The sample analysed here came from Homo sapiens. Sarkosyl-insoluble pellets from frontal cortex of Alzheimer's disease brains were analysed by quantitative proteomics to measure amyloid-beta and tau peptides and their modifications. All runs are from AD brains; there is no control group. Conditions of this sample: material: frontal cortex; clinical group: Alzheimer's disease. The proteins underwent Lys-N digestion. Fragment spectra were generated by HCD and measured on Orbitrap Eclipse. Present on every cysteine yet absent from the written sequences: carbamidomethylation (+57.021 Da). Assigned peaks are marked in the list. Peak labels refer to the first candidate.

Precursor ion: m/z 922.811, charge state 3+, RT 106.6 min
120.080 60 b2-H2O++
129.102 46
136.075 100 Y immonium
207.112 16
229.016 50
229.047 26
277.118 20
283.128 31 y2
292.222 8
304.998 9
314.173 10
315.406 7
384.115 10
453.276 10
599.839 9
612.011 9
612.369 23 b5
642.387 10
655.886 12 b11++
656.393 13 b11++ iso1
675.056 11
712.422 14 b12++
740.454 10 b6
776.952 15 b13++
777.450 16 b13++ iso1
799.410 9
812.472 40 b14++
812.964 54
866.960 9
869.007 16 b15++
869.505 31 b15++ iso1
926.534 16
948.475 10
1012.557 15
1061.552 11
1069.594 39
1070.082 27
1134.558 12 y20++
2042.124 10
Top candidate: KQEIIKVTEQLIEAINNGDFEAYT 90%
Molecular formula: C123H196N30O42; Calculated monoisotopic mass: 2765.4123 Da; Explained intensity: 46%; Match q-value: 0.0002; From protein: Calcium/calmodulin-dependent protein kinase type II subunit delta (CAMK2D, Q13557); Location: 347-370; Observed mass: 2765.411 Da; Order taken from the database: K1-I4, V7-L11, N16-A22, Y23-T24